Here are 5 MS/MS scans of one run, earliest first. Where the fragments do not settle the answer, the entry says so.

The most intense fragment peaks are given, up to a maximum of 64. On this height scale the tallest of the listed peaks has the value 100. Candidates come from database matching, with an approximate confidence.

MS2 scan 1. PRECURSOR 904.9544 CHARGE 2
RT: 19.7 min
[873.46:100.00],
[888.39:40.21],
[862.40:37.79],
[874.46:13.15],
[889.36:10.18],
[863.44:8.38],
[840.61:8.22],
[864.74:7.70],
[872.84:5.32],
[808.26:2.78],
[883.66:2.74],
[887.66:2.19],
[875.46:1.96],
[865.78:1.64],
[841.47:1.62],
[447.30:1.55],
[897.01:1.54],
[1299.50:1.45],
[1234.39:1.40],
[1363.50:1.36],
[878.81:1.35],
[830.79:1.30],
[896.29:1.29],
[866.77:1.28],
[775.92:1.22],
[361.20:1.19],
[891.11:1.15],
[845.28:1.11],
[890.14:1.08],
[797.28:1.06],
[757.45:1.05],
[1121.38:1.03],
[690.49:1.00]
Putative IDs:
* (tmt)-NC(nem)GQM(ox)SEIEAK(tmt): 60%
Annotation: 887.66 y6-18; 888.39 y6-17; 889.36 y6-17 M+1

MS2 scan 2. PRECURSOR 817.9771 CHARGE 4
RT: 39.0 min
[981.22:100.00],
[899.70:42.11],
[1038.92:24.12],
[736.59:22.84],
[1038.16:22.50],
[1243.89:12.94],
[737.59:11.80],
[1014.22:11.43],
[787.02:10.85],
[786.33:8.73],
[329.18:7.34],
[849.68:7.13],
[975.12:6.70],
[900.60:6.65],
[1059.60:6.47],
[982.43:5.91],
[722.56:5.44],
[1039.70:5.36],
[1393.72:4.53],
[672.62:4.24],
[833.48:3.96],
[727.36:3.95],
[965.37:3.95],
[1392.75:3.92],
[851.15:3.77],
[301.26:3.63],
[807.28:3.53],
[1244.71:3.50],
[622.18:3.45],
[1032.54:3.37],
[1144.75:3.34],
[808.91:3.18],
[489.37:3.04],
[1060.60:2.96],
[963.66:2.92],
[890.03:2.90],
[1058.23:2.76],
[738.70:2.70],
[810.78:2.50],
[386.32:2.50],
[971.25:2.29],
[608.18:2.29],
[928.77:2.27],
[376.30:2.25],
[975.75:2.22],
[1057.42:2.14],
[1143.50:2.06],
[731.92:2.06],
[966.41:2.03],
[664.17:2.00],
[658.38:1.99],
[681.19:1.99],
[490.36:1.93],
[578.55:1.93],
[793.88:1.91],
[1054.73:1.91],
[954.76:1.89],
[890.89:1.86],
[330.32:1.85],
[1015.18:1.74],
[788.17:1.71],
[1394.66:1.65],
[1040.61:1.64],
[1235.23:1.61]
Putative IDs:
* (tmt)-VPK(tmt)PTSSSTQPEGSVLRPESGSILK(tmt): 99%
Formula: C135[13C]12H249N34[15N]3O45
Precursor error: +4.5 ppm
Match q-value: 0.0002
Residues whose order the peaks leave open: P2-K3, P4-T5, T9-Q10, G13-V15, L16-R17, P18-E19, S20-I23
Annotation: 301.26 a1; 329.18 b1; 376.30 y1; 489.37 y2; 736.59 b10^2+; 786.33 y13^2+; 833.48 y6; 849.68 b12^2+; 851.15 y14^2+; 899.70 y15^2+; 971.25 b15^2+; 981.22 y24^3+; 1014.22 y17^2+; 1059.60 y8; 1060.60 y8 M+1; 1144.75 y20^2+; 1243.89 y22^2+

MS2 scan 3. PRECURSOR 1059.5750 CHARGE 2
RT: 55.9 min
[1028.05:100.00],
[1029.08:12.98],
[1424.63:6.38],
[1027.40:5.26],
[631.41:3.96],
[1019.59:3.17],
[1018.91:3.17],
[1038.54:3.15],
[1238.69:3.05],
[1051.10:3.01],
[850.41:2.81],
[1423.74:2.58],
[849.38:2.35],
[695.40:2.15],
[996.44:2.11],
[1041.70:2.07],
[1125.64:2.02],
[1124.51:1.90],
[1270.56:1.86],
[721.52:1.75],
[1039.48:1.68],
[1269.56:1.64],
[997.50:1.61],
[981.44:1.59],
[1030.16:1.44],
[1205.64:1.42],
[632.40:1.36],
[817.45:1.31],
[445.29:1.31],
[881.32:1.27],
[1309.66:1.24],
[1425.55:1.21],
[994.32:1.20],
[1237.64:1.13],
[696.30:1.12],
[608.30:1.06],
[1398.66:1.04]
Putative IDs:
* (tmt)-SQYLQFQLADM(ox)ATK(tmt): 90%
Formula: C89[13C]8H154N20[15N]2O28S
Precursor error: +5.7 ppm
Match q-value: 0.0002
Residues whose order the peaks leave open: S1-Q5, A9-D10, M11-K14
Annotation: 695.40 y4; 696.30 y4 M+1; 849.38 b5; 996.44 b6; 997.50 b6 M+1; 1124.51 b7; 1237.64 b8; 1423.74 b10

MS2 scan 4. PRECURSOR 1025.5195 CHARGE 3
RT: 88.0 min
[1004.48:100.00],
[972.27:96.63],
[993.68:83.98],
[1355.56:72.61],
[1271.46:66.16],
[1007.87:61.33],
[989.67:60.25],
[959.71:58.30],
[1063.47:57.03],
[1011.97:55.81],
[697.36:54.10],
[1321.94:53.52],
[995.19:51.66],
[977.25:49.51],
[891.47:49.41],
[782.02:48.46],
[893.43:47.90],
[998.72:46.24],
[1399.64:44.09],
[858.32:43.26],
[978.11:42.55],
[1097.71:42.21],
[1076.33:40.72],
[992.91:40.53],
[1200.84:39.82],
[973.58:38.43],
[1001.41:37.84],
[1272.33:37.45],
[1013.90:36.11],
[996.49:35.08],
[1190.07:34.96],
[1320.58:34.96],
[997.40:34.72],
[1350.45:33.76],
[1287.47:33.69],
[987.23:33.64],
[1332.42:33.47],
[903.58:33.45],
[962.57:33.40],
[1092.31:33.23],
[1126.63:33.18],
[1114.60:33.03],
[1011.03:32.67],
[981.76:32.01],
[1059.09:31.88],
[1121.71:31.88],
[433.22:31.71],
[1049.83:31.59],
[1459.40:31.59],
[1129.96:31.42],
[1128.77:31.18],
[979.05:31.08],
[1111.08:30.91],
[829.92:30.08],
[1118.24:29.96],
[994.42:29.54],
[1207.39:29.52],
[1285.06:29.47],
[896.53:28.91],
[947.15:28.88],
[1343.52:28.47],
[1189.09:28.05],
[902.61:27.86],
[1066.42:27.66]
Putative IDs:
* (tmt)-QAFTDVATGSLGQGLGAAC(nem)GM(ox)AYTGK(tmt): 90%
Formula: C127[13C]8H214N32[15N]2O43S2
Precursor error: +3.6 ppm
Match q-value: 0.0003
Residues whose order the peaks leave open: Q1-V6, G9-S10, G12-G14, G16-A17, A18-A22, Y23-T24, G25-K26
Annotation: 433.22 y2; 697.36 y4; 782.02 b14^2+; 891.47 b6; 902.61 b17^2+; 962.57 b7; 1063.47 b8; 1207.39 b10; 1271.46 y9; 1272.33 y9 M+1; 1320.58 b11; 1399.64 y11

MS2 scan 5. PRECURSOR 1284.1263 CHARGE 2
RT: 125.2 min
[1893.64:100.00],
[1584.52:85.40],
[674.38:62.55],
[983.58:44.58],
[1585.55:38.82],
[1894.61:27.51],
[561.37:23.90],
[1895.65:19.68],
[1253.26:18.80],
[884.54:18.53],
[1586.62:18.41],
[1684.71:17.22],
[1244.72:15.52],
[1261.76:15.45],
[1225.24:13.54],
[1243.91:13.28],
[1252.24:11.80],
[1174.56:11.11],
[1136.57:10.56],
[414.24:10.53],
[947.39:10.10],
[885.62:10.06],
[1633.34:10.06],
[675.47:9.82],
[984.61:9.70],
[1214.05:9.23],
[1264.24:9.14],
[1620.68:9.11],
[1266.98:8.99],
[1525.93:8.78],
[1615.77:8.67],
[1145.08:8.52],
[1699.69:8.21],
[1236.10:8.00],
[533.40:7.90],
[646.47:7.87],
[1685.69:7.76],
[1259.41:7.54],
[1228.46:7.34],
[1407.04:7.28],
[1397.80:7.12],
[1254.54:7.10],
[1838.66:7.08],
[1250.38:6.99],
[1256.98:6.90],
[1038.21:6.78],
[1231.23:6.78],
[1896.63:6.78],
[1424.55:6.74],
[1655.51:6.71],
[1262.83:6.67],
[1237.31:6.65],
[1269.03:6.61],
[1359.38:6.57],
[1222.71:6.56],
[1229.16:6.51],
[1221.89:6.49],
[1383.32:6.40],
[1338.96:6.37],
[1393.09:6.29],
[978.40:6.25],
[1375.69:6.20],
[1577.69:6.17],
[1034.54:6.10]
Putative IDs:
* (tmt)-LAFLPPDPTYTLMC(nem)DESGSR: 90%
Formula: C111[13C]4H176N25[15N]O36S2
Precursor error: +3.7 ppm
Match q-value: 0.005
Residues whose order the peaks leave open: L1-A2, P8-R20
Annotation: 414.24 b2; 533.40 a3; 561.37 b3; 646.47 a4; 674.38 b4; 675.47 b4 M+1; 947.39 y16^2+; 983.58 b7; 984.61 b7 M+1; 1584.52 y13; 1585.55 y13 M+1; 1699.69 y14; 1893.64 y16; 1894.61 y16 M+1

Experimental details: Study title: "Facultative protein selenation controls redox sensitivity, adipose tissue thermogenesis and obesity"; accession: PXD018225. Organism of origin: Mus musculus. For digestion, trypsin was used. Precursors were fragmented using CID; instrument: LTQ Orbitrap Velos. Fragments were measured at unit resolution, so match them within 0.5 m/z.